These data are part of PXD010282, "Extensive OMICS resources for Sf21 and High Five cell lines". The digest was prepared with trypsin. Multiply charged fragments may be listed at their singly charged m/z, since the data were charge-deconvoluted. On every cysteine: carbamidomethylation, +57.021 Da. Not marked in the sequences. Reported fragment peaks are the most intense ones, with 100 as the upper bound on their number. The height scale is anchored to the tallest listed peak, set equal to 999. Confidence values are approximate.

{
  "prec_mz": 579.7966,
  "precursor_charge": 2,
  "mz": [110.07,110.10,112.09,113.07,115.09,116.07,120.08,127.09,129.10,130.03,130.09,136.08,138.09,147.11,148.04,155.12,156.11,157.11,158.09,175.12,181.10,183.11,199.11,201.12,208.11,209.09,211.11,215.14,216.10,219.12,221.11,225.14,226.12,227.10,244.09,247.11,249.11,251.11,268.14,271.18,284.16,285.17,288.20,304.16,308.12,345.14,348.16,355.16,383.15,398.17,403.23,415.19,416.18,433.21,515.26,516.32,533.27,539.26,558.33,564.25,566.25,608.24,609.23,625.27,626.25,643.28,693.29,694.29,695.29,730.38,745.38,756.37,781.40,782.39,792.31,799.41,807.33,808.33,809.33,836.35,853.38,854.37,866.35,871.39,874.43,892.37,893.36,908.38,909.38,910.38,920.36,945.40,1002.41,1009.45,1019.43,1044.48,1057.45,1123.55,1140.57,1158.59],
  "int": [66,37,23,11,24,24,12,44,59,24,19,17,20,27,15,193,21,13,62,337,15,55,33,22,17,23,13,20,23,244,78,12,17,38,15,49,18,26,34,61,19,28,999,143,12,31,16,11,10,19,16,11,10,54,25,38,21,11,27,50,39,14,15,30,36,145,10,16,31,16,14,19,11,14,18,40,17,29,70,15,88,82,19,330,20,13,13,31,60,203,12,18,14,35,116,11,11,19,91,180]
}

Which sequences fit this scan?
QRENDIDIR, almost certain

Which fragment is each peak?
288.20,y2
175.12,y1
871.39,b7
1158.59,precursor
643.28,b5
853.38,b7-H2O
854.37,b7-NH3
158.09,y1-NH3
271.18,y2-NH3
516.32,y4
626.25,b5-NH3
268.14,b2-NH3
625.27,b5-H2O
285.17,b2
112.09,Imm-R-NH3
216.10,internal EN-CO
874.43,y7
756.37,b6
403.23,y3
244.09,internal EN
745.38,y6
157.11,y1-H2O

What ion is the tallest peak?
m/z: 288.20 | Ion: y2 | Description: the last 2 residues (IR), charge 1+

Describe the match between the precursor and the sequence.
The computed m/z is 579.7967; the error is therefore -0.2 ppm.

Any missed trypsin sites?
1 altogether: after R2.

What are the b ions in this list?
b2, b5, b6 and b7.